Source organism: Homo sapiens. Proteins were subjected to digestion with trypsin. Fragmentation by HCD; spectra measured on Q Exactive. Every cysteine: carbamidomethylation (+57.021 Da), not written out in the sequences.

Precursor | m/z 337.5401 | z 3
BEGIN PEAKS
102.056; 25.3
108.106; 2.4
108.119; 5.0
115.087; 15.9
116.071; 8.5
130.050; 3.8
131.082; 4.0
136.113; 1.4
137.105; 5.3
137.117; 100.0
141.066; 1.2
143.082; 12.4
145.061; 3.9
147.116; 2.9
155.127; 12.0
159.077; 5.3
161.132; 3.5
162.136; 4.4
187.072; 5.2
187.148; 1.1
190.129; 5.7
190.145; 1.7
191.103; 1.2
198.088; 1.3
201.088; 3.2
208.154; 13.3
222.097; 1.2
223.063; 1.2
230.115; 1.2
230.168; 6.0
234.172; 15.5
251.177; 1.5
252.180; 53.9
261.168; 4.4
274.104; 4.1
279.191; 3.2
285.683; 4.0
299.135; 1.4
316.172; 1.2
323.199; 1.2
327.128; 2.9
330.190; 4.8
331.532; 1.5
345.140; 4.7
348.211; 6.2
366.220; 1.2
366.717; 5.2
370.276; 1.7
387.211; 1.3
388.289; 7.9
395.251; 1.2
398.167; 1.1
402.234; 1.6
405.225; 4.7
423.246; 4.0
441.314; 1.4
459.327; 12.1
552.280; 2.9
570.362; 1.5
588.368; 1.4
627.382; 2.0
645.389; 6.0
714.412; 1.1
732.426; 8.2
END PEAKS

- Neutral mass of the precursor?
  Taking the proton mass 1.00728 off the m/z and then multiplying by 3 gives 1009.598 Da.

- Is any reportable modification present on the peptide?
  Yes. On the peptide: a heavy SILAC label on K1, a heavy SILAC label on K8 and a heavy SILAC label on K10.

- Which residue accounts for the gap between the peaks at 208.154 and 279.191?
  A difference of 71.037 is observed; it matches alanine (A), residue mass 71.037.

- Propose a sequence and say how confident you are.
  K[+8.0142]AASGEAK[+8.0142]PK[+8.0142] (very strong, 99%)

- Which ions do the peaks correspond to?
  155.127 = y(1) +K[+8.0142], 252.180 = y(2) +P, 388.289 = y(3) +K[+8.0142], 459.327 = y(4) +A, 230.168 = y(4)^2, 588.368 = y(5) +E, 645.389 = y(6) +G, 323.199 = y(6)^2, 732.426 = y(7) +S, 366.717 = y(7)^2, 402.234 = y(8)^2 +A, 208.154 = b(2) +K[+8.0142]A, 279.191 = b(3) +A, 366.220 = b(4) +S, 423.246 = b(5) +G, 552.280 = b(6) +E, 137.117 = y(1)-H2O, 370.276 = y(3)-H2O, 441.314 = y(4)-H2O, 570.362 = y(5)-H2O, 285.683 = y(5)-H2O^2, 627.382 = y(6)-H2O, 714.412 = y(7)-H2O, 190.145 = b(2)-H2O, 348.211 = b(4)-H2O, 395.251 = a(5), 331.532 = p-H2O^3, 230.115 = internal-AAS, 274.104 = internal-SGE, 345.140 = internal-ASGE, 102.056 = E immonium

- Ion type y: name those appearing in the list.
  y1, y2, y3, y4, y5, y6, y7 and y8.

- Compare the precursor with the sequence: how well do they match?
  A theoretical m/z of 337.5400 puts the error at +0.2 ppm.

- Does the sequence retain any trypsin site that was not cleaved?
  Zero missed sites.